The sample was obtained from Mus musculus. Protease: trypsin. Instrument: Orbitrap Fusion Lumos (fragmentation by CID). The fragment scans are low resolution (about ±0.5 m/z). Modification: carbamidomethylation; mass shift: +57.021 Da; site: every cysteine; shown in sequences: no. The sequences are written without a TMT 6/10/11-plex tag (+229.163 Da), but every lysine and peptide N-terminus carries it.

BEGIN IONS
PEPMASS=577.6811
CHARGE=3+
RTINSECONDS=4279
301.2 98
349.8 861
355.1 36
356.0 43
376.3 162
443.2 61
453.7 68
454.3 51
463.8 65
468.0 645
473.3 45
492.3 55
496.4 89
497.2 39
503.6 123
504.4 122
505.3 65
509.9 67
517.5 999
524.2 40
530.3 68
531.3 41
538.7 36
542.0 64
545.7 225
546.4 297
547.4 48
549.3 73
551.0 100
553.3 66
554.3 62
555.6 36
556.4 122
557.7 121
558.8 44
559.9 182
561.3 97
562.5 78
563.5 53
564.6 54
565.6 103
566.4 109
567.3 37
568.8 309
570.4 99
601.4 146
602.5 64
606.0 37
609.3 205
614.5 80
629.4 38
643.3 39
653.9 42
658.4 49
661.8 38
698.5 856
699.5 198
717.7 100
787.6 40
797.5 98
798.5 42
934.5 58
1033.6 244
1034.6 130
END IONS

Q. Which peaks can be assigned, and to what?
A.
| m/z | ion |
|---|---|
| 376.3 | y1 +K |
| 504.4 | y2 +Q |
| 601.4 | y3 +P |
| 301.2 | y3 2+ |
| 698.5 | y4 +P |
| 349.8 | y4 2+ |
| 503.6 | y7 2+ +AHV |
| 629.4 | b4 |
| 1033.6 | b8 |
| 517.5 | b8 2+ |
| 614.5 | b10 2+ +PP |
| 468.0 | y6 2+ or b7 2+ |
| 797.5 | y5 or b6 |
| 602.5 | y3 iso1 |
| 699.5 | y4 iso1 |
| 1034.6 | b8 iso1 |

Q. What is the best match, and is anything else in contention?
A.
1. QSALPAHVPPQK | near certain

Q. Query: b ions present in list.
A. b4, b8 and b10.

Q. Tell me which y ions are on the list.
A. y1, y2, y3, y4 and y7.